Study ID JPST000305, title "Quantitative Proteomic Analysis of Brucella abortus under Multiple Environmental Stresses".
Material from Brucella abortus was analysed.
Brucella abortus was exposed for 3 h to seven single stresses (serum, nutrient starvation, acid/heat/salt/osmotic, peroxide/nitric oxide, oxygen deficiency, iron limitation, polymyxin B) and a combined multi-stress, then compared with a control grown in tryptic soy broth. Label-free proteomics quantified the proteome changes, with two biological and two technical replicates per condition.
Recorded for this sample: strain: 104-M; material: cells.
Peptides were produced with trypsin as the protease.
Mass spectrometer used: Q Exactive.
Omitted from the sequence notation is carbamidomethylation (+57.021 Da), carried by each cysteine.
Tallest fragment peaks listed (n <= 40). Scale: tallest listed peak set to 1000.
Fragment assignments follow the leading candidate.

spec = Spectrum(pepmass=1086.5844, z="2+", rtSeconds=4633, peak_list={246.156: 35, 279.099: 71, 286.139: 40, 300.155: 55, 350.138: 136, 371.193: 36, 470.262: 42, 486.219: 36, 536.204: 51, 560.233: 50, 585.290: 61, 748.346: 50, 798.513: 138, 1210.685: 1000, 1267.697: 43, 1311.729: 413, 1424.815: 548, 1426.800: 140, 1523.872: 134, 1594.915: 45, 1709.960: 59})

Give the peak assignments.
[(1210.685, "y11+"), (1424.815, "y13+"), (1311.729, "y12+"), (798.513, "y7+"), (350.138, "b3+"), (1523.872, "y14+"), (279.099, "b2+"), (1709.960, "y16+"), (300.155, "DAI internal"), (748.346, "b7+"), (560.233, "b5-H2O+"), (1594.915, "y15+"), (286.139, "DAV internal"), (371.193, "AIDA internal"), (246.156, "y2+")]

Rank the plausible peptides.
#1 YDAIDAVLTPEADNLLLVAR, firm, 99%